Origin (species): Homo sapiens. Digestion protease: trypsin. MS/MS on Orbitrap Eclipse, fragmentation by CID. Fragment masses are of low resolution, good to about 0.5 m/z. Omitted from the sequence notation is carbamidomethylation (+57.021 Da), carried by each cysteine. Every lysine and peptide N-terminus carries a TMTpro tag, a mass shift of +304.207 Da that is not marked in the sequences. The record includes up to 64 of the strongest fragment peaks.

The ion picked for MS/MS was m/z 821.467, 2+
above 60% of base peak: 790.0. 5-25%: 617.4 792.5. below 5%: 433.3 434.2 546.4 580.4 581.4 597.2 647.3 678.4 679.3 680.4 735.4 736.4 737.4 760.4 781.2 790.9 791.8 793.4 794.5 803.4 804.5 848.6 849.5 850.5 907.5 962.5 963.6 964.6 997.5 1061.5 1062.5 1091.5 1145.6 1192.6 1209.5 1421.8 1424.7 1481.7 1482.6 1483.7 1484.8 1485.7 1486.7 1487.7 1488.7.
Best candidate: M[+15.9949]QVLNGNGGK
Confidence: 65%
Other candidates: nothing close
Matched peaks:
b4 792.5
y1-H2O 433.3
y6 850.5
y5 736.4
y8 1062.5